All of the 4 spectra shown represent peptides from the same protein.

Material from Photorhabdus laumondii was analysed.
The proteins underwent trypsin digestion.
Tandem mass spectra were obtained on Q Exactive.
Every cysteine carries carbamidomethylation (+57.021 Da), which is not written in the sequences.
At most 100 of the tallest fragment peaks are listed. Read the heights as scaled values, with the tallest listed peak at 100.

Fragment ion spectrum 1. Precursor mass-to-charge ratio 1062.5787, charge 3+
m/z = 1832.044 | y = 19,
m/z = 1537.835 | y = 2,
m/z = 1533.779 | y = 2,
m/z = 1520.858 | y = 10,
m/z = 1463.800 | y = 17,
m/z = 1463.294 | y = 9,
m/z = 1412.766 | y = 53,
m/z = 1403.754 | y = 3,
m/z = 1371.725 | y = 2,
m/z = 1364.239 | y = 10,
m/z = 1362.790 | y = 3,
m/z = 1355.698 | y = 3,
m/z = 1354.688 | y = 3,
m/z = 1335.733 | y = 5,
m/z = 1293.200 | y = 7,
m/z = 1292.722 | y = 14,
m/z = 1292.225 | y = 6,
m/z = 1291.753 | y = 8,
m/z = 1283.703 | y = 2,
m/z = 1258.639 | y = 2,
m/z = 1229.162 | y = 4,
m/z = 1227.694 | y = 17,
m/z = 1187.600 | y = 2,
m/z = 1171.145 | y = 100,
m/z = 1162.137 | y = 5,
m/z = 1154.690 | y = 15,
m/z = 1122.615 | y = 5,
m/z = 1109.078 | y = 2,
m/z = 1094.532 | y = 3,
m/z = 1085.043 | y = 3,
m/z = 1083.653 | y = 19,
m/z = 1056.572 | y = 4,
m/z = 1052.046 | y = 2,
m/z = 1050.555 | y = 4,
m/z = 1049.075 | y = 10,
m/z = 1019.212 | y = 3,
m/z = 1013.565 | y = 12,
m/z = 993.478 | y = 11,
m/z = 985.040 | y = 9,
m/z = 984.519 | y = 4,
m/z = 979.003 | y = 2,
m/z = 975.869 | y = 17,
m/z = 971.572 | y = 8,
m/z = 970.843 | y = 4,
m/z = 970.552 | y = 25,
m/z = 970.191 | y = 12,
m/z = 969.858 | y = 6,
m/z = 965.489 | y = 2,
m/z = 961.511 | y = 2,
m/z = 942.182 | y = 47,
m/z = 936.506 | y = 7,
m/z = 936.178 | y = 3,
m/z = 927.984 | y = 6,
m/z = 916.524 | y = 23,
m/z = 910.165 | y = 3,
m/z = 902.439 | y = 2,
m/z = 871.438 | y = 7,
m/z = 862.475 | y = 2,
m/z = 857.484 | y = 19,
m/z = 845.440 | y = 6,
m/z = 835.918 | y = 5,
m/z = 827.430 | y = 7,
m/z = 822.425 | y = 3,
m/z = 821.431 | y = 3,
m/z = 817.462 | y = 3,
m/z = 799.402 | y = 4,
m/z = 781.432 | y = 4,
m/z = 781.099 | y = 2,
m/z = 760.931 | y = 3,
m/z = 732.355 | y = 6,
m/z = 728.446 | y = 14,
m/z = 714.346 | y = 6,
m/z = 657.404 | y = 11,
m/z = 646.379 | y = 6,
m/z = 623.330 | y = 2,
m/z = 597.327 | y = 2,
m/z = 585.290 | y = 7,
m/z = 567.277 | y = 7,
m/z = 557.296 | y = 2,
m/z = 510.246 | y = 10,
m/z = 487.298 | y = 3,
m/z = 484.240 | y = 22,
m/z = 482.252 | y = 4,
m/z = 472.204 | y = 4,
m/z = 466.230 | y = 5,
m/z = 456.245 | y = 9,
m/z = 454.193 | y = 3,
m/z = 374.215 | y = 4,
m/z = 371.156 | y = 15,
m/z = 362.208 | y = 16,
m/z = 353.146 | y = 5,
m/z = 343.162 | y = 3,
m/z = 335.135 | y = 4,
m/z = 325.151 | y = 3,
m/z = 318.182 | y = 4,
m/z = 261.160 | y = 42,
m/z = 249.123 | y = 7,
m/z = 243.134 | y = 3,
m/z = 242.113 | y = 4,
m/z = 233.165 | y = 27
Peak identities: 1171.15 (y23++), 1412.77 (y28++), 942.18 (y28+++), 261.16 (b2), 233.17 (a2), 916.52 (y18++), 484.24 (internal-PGSEL), 1083.65 (y10), 1832.04 (y18), 857.48 (y8), 1463.80 (y29++ iso1), 1227.69 (y24++), 975.87 (y29+++), 362.21 (b3), 371.16 (internal-PGSE), 1154.69 (y11), 1292.72 (y25++ iso1), 728.45 (y7), 1013.57 (y20++), 657.40 (y6), 1364.24 (y27++), 1049.08 (y21++), 510.25 (internal-PFAGH), 1520.86 (y15), 985.04 (y19++), 1463.29 (y29++), 1291.75 (y12), 827.43 (b8-H2O), 249.12 (internal-FT), 732.36 (b7), 845.44 (b8), 646.38 (y12++), 1292.23 (y25++), 714.35 (b7-H2O), 1335.73 (y26++), 1122.62 (y22++), 1162.14 (y23-H2O++), 1056.57 (prec-H2O+++), 242.11 (internal-PGS), 374.22 (y3), 1355.70 (b13 iso1), 487.30 (y4), 1362.79 (y13), 1403.75 (y28-H2O++), 760.93 (y15++), 1354.69 (b13), 343.16 (internal-TPGS), 817.46 (y16++), 243.13 (internal-EL), 1283.70 (y25-NH3++), 1052.05 (b21++)
Leading candidate: IFTPGSELPFAGHPTIGTAHALLEAGLIQAR
Confidence: confident

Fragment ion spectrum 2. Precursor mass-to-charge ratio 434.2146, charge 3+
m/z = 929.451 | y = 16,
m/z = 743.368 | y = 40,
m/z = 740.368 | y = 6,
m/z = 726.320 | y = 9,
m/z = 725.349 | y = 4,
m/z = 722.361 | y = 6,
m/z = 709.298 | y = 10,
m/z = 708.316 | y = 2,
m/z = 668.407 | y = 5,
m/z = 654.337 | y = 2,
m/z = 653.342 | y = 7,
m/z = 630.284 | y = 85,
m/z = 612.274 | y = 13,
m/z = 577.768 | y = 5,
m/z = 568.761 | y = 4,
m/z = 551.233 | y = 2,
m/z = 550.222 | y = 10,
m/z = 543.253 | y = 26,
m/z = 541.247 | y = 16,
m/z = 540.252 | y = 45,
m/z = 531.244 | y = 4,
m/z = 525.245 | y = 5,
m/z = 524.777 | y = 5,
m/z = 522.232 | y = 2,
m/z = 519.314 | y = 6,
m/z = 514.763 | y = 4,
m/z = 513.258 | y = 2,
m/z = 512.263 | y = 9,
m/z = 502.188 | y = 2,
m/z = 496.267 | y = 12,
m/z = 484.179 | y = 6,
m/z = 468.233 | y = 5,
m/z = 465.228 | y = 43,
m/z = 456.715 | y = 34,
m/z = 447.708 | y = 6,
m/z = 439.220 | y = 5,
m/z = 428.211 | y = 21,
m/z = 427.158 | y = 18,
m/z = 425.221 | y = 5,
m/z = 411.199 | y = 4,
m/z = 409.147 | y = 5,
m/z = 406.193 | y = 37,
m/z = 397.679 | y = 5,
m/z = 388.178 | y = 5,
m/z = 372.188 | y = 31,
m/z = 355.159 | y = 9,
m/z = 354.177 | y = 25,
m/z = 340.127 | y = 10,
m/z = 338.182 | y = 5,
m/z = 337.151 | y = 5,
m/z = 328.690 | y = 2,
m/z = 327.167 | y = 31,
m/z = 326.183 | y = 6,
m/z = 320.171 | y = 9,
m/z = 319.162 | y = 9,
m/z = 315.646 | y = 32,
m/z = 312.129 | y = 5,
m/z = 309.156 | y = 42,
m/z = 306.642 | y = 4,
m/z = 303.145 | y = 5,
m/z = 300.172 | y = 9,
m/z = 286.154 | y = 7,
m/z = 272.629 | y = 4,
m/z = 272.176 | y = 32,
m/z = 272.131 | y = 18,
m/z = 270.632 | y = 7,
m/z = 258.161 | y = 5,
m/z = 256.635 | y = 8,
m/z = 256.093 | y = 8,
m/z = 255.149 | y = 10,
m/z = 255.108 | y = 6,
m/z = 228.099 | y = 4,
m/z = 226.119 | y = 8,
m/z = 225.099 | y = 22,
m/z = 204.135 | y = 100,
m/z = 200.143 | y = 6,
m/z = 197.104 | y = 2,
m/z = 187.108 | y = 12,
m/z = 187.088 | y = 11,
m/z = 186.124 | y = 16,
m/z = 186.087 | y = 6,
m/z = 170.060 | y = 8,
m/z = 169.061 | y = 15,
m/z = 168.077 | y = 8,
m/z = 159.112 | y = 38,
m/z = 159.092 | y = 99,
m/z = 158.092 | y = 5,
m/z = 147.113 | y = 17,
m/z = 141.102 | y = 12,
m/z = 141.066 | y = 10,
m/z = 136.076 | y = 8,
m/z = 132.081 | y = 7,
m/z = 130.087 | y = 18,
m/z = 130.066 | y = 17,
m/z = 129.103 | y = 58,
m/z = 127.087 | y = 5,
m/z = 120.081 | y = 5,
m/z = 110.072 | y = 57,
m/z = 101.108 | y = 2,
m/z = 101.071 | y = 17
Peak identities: 204.14 (y2), 159.09 (imm. W), 630.28 (y6), 129.10 (y1-H2O), 110.07 (imm. H), 540.25 (b5-H2O), 465.23 (y8++), 743.37 (y7), 406.19 (y4), 456.72 (y8-NH3++), 315.65 (y6++), 272.18 (internal-WL-CO), 372.19 (b4), 543.25 (y5), 354.18 (b4-H2O), 225.10 (internal-SH), 428.21 (prec-H2O+++), 427.16 (internal-SHSD), 130.09 (y1-NH3), 272.13 (y5++), 101.07 (a1), 147.11 (y1), 541.25 (b5-NH3), 929.45 (y8), 186.12 (y2-H2O), 169.06 (b2-NH3), 612.27 (y6-H2O), 187.11 (y2-NH3), 340.13 (internal-HSD), 319.16 (y3), 300.17 (internal-WL), 355.16 (b4-NH3), 320.17 (internal-LSH-H2O), 168.08 (b2-H2O), 256.09 (b3-NH3), 653.34 (b6-H2O), 286.15 (internal-VW), 255.11 (b3-H2O), 740.37 (b7-H2O), 186.09 (b2), 338.18 (internal-LSH), 312.13 (internal-SHS), 388.18 (y4-H2O), 425.22 (internal-LSHS), 258.16 (internal-VW-CO), 525.25 (y5-H2O), 439.22 (b8-H2O++), 577.77 (b11++), 158.09 (a2), 568.76 (b11-H2O++), 272.63 (y5++ iso1), 514.76 (y9++), 306.64 (y6-H2O++), 654.34 (b6-H2O iso1), 101.11 (imm. K), 197.10 (internal-SH-CO)
Leading candidate: QGSVWLSHSDGK
Confidence: confident

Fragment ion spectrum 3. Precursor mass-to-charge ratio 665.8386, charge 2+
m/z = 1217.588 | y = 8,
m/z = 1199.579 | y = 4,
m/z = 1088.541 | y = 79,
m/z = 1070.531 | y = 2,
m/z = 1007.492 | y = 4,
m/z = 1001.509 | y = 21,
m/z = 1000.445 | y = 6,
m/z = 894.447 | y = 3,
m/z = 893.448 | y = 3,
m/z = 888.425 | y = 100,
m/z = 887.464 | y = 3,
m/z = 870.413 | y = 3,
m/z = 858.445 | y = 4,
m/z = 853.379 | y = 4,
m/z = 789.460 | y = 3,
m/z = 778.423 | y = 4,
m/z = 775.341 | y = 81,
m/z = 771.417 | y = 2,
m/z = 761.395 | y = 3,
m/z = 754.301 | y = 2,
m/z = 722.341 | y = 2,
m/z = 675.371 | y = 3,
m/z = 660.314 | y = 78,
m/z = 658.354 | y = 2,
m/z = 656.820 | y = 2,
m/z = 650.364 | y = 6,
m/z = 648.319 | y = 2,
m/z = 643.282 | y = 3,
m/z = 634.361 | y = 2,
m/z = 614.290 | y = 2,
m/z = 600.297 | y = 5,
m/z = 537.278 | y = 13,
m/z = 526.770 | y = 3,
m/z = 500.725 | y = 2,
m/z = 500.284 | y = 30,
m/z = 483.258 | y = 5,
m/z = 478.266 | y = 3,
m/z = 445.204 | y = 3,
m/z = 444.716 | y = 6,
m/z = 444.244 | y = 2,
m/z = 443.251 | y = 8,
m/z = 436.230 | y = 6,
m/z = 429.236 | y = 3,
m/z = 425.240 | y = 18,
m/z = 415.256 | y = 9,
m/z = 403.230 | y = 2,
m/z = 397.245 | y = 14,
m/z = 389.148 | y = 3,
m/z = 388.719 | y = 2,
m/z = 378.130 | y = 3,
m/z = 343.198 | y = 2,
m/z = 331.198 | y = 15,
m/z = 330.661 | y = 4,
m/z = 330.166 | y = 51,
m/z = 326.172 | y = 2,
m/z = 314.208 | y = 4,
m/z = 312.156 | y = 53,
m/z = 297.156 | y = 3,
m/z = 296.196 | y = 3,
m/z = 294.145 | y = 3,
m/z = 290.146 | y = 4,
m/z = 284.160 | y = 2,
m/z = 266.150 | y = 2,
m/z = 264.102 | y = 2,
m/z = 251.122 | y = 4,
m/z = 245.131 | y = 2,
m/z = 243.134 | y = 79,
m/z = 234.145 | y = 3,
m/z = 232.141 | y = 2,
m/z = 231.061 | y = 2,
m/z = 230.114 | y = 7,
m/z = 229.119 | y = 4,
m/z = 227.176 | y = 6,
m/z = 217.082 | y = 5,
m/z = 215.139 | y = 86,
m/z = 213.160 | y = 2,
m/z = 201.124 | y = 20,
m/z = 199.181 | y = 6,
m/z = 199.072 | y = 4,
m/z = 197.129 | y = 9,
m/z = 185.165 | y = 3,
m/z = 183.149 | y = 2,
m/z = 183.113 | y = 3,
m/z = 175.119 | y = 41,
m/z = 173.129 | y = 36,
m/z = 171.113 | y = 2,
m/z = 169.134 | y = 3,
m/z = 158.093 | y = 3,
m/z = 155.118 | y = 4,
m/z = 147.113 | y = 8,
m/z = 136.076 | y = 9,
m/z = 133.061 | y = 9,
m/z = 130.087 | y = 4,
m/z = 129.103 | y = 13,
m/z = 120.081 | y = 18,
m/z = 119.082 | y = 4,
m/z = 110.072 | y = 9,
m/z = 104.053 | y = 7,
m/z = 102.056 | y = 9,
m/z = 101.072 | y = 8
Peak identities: 888.43 (y7), 215.14 (a2), 775.34 (y6), 243.13 (b2), 1088.54 (y9), 660.31 (y5), 312.16 (b3-H2O), 330.17 (b3), 175.12 (y1), 173.13 (internal-SI-CO), 500.28 (y4), 1001.51 (y8), 201.12 (internal-SI), 425.24 (b4-H2O), 415.26 (a4), 102.06 (imm. E), 1217.59 (y10), 443.25 (b4), 444.72 (y7++), 199.18 (internal-IL-CO), 227.18 (internal-IL), 217.08 (internal-ES), 483.26 (y4-NH3), 290.15 (y2), 1199.58 (y10-H2O), 314.21 (internal-SIL), 199.07 (internal-ES-H2O), 330.66 (y5++), 229.12 (internal-LD), 389.15 (internal-LDC), 643.28 (y5-NH3), 158.09 (y1-NH3), 296.20 (internal-SIL-H2O), 870.41 (y7-H2O), 429.24 (internal-SILD), 183.11 (internal-SI-H2O), 326.17 (internal-PLD), 403.23 (y3), 1070.53 (y9-H2O)
Leading candidate: LESILDCPLDR
Confidence: confident

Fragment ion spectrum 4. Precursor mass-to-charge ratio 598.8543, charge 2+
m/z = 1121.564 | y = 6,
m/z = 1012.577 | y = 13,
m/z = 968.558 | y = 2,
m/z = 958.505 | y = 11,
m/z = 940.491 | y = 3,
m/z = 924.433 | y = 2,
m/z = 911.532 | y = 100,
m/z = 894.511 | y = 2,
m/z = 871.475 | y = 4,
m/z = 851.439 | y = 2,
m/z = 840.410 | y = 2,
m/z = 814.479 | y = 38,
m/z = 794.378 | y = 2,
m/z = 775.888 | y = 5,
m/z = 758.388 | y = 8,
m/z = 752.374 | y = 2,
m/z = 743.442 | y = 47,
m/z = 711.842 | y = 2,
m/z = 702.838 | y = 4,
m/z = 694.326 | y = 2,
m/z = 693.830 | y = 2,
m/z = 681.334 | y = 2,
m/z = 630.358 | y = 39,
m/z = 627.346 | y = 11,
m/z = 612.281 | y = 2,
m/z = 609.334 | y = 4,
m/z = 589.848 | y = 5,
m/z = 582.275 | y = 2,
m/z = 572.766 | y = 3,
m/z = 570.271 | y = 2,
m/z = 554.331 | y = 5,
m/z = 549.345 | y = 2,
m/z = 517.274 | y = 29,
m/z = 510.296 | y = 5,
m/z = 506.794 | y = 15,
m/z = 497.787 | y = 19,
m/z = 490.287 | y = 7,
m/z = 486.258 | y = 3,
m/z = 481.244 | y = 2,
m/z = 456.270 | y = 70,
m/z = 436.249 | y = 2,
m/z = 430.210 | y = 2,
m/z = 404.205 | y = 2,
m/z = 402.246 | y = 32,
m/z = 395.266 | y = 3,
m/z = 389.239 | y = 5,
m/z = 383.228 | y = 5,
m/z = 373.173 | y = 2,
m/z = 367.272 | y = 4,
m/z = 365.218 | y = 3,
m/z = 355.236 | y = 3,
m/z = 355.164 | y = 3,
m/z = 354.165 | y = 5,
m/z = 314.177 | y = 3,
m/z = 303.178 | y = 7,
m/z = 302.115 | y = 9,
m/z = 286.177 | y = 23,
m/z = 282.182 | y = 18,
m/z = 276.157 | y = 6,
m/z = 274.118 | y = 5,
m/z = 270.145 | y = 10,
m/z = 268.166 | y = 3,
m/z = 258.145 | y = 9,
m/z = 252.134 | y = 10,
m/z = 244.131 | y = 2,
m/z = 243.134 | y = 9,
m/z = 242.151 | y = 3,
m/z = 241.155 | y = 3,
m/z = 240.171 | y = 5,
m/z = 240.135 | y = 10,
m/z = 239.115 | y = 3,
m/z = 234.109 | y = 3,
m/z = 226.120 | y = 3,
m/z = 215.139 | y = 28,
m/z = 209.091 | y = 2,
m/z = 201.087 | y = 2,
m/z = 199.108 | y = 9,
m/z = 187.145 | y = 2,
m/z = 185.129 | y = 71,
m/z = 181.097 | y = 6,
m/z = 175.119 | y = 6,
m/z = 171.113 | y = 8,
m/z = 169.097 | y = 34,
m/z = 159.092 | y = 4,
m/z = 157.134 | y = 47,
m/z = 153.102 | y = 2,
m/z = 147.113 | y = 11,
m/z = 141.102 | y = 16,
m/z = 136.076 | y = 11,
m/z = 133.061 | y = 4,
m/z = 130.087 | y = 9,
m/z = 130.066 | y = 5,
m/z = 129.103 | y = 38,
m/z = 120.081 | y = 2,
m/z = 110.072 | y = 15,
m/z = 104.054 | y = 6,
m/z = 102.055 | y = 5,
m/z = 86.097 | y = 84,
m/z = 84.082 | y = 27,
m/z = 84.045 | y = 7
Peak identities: 911.53 (y9), 86.10 (imm. L/I), 185.13 (b2), 456.27 (y9++), 157.13 (a2), 743.44 (y7), 630.36 (y6), 814.48 (y8), 169.10 (internal-PA), 402.25 (y4), 517.27 (y5), 215.14 (internal-LT), 286.18 (b3), 497.79 (y10-H2O++), 282.18 (internal-PAL), 141.10 (internal-PA-CO), 506.79 (y10++), 1012.58 (y10), 252.13 (internal-TPA-H2O), 270.15 (internal-TPA), 199.11 (internal-TP), 171.11 (internal-TP-CO), 303.18 (y3), 175.12 (y1), 181.10 (internal-TP-H2O), 383.23 (b4), 589.85 (prec-H2O++), 510.30 (internal-PALID), 554.33 (y11-H2O++), 365.22 (b4-H2O), 268.17 (b3-H2O), 395.27 (internal-PALI), 355.24 (a4), 549.35 (b6-H2O), 187.15 (internal-LT-CO)
Leading candidate: ALTPALIDVGAR
Confidence: confident
Likely also present: IEKDWYSLMHTIEK/3 at m/z 598.30, with 147.11 (y1), 243.13 (b2), 276.16 (y2), 389.24 (y3), 486.26 (b4), 490.29 (y4), 627.35 (y5), 758.39 (y6), 871.48 (y7), 958.51 (y8), 1121.56 (y9)

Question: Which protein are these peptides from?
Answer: PhzF family phenazine biosynthesis isomerase (GPY51_20220, A0A6L9JP26).

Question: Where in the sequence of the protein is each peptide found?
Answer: IFTPGSELPFAGHPTIGTAHALLEAGLIQAR (65-95), LESILDCPLDR (142-152), ALTPALIDVGAR (153-164), QGSVWLSHSDGK (264-275).

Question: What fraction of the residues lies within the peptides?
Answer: The peptides cover 66 of the 292 residues, i.e. 23%.